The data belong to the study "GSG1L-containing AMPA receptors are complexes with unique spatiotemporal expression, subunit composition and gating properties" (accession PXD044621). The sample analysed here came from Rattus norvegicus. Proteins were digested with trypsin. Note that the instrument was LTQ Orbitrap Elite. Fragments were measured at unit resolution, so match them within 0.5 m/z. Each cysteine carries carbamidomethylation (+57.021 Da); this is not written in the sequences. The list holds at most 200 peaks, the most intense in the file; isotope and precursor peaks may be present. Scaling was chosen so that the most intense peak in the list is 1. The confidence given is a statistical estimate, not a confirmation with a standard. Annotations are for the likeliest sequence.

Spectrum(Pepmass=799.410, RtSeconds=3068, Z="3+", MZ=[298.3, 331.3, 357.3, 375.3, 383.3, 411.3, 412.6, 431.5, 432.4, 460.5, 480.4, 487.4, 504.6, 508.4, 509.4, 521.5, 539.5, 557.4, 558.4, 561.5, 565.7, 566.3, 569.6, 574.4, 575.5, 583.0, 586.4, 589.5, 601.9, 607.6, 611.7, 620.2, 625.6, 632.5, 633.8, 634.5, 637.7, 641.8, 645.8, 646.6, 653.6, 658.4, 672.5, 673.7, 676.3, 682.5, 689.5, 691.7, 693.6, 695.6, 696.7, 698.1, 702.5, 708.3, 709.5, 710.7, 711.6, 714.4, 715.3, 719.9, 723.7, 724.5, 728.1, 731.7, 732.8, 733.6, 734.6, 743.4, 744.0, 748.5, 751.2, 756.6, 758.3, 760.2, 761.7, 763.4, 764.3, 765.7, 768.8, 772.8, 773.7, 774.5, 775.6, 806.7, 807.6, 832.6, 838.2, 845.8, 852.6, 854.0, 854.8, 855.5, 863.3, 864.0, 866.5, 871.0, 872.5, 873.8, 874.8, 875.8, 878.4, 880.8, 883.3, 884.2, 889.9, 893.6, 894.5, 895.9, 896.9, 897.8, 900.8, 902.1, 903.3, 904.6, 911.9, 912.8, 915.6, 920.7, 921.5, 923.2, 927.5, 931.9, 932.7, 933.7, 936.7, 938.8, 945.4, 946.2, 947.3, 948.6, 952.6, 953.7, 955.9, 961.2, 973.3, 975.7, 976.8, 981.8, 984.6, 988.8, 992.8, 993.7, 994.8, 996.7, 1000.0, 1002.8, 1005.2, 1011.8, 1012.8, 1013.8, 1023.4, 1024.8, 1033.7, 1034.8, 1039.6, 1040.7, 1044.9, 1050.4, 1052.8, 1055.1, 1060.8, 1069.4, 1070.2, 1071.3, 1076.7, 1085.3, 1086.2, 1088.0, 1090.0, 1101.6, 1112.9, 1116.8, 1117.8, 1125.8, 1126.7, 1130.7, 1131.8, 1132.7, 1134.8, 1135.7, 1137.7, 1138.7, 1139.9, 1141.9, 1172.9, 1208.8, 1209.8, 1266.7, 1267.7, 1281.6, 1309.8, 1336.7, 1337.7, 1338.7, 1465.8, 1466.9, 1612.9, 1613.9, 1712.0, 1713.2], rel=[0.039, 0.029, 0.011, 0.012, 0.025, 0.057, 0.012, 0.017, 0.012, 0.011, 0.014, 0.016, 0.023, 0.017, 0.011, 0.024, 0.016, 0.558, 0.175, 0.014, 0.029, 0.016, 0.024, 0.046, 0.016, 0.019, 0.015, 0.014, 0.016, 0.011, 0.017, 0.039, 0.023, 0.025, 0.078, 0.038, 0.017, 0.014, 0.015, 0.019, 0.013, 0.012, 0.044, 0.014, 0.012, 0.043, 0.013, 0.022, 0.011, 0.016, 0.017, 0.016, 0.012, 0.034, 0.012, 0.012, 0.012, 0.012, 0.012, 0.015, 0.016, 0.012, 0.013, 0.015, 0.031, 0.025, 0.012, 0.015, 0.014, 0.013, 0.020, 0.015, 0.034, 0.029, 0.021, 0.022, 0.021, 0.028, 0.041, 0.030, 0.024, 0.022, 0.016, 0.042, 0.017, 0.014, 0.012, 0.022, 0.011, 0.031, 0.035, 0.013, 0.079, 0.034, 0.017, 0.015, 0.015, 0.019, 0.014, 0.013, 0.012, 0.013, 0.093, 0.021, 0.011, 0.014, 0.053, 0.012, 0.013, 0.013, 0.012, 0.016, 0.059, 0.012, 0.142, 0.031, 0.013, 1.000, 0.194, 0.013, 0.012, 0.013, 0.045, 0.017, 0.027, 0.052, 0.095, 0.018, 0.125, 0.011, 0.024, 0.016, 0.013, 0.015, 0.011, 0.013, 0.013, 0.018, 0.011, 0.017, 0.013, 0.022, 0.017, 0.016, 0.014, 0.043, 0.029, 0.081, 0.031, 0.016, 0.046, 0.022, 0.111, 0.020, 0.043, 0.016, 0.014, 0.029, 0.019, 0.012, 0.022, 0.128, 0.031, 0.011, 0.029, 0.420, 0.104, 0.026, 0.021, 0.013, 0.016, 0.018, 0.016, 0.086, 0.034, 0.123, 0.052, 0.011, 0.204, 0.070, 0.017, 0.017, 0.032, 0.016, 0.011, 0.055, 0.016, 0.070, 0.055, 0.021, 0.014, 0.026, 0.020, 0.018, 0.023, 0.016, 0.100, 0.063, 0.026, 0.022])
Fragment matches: {"331.3": "y3 +AIK", "557.4": "y5 +PE", "932.7": "y8 +FID", "1130.7": "y10 +PT", "883.3": "y15(2+)", "947.3": "y16(2+) +Q", "1011.8": "y17(2+) +E", "1085.3": "y18(2+) +F", "1134.8": "y19(2+) +V", "504.6": "b4", "632.5": "b5 +Q", "1266.7": "b10", "682.5": "b11(2+) +P", "920.7": "b15(2+)", "1069.4": "b18(2+) +PEA", "911.9": "b15-H2O(2+)", "1033.7": "y9 or b17(2+)", "1125.8": "b19(2+) or y19-H2O(2+)", "558.4": "y5 M+1", "933.7": "y8 M+1", "1131.8": "y10 M+1", "1267.7": "b10 M+1"}
Best match: KVFEQGYREEPTFIDPEAIK
Certainty: 99%
Competing matches: none
Molecular formula: C110H166N26O34 | Matched intensity: 46% | Cleavages seen: 11 of 19 | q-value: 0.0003 | Residues whose order the peaks leave open: G6-E10, F13-D15, P16-E17, I19-K20